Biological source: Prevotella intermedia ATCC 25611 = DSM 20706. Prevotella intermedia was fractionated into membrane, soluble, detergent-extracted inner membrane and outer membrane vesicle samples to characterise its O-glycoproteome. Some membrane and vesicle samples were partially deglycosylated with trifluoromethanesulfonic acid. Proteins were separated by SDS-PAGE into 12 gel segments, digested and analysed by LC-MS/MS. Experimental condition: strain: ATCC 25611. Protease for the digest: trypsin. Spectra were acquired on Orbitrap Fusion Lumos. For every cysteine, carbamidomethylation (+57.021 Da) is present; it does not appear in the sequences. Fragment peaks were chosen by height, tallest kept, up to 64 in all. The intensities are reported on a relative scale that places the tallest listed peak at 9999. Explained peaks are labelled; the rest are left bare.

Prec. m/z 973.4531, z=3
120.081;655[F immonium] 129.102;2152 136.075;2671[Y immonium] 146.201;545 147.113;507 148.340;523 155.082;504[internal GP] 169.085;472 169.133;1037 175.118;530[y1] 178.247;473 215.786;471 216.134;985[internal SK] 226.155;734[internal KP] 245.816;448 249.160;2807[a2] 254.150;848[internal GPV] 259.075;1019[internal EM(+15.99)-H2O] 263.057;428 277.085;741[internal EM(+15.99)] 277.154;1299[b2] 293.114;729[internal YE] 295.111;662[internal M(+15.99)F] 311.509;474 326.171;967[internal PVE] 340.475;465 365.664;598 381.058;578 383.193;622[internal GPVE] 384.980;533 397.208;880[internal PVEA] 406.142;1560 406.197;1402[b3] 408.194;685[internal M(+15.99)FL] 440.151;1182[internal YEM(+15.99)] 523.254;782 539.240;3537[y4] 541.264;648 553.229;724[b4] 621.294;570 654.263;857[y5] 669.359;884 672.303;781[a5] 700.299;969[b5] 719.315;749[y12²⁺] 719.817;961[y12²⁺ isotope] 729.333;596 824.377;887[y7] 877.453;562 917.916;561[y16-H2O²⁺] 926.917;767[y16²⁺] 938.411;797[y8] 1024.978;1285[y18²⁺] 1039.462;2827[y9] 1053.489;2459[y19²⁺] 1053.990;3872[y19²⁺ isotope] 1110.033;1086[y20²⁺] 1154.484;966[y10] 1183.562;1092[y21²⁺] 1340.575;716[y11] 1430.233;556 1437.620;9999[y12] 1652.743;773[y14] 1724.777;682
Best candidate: LYEM(+15.99)FLGPVEASKPWDTNGIDGCFR (near certain)
Formula: C131H192N32O40S2
Monoisotopic mass: 2917.3415 Da
Share of listed intensity explained: 77%
From protein: Leucine--tRNA ligase (leuS, A0A2M8MBA4)
Residues: 752-776
Taxon: Prevotella intermedia
Residues whose order the peaks leave open: L1-Y2, P8-V9, E10-A11, S12-K13, G19-I20, G22-F24